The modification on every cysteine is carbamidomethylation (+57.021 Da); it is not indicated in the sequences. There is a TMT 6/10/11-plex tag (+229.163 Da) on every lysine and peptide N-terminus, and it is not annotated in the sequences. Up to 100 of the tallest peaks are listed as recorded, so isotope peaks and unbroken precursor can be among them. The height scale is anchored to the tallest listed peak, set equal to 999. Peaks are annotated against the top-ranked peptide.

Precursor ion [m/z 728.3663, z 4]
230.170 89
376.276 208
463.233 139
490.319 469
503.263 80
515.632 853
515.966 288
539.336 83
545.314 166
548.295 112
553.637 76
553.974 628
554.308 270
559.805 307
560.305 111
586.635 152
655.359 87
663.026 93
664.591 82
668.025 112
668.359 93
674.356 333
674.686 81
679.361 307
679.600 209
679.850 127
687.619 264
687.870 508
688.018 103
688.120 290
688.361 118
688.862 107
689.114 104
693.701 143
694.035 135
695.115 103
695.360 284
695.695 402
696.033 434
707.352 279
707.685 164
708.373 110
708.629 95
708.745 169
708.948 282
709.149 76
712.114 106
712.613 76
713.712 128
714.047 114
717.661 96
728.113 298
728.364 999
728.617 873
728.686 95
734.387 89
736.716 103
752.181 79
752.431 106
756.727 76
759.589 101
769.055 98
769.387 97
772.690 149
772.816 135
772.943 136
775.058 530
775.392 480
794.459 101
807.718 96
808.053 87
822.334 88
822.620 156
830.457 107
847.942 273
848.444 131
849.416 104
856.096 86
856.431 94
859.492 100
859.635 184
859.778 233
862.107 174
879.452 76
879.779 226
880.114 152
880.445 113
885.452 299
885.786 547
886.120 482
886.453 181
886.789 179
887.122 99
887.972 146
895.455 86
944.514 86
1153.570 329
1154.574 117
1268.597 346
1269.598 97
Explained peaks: 376.276 = y1 +K | 490.319 = y2 +N | 734.387 = y4 +ED | 849.416 = y5 +D | 503.263 = y6 2+ +R | 559.805 = y7 2+ +L | 548.295 = y9 3+ +KS[+79.9663] | 879.452 = y10 2+ +D | 586.635 = y10 3+ | 545.314 = b3 +SVE | 674.356 = b4 +E | 463.233 = b6 2+ +HN | 1153.570 = b8 +ID | 1268.597 = b9 +D | 688.018 = b13 3+ | 807.718 = b16 3+ +DED | 772.943 = y9-H3PO4 2+ | 830.457 = y10-H3PO4 2+ | 887.972 = y11-H3PO4 2+ | 944.514 = y12-H3PO4 2+ | 847.942 = b11-H3PO4 2+ | 728.364 = precursor 4+ | 230.170 = intact tag | 560.305 = y7 2+ iso1 | 728.617 = precursor 4+ iso1 | 808.053 = b16 3+ iso1 | 848.444 = b11-H3PO4 2+ iso1 | 1154.574 = b8 iso1 | 1269.598 = b9 iso1
Potential peptides:
1. SVEEHNIDDKS[+79.9663]LRDEDNK, 0.99
Precursor mass error: -0.5 ppm | Matched intensity: 31% | Bond coverage: 11 of 17 | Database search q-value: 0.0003 | From protein: RNA-binding protein musashi, putative (PF3D7_0916700, Q8I2Y5) | Protein's organism: Plasmodium falciparum | Neutral mass: 2909.436 Da | Stretches of unproven order: S1-E3, H5-N6, I7-D8, K10-S11, E15-D16

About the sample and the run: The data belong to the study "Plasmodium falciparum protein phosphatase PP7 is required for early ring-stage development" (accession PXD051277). Material from Plasmodium falciparum 3D7 was analysed. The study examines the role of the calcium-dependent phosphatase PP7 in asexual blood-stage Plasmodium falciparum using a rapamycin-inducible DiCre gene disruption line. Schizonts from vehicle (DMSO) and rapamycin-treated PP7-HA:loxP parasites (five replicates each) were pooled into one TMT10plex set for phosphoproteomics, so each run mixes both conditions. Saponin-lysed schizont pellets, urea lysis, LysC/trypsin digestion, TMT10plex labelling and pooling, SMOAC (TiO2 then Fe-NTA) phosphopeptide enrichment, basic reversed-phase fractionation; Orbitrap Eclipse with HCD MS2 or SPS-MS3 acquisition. Recorded for this sample: strain: 3D7 DiCre PP7-HA:loxP; material: schizonts (saponin-lysed parasite pellet); medium: RPMI 1640 with Albumax II in human erythrocytes; extract: SMOAC phosphopeptide enrichment, basic reversed-phase fractionation; tmt channels: vehicle (DMSO) vs rapamycin-induced PP7 disruption, 5 each; fraction: fraction 4. The digestion used trypsin. Instrument and fragmentation method: Orbitrap Eclipse, CID.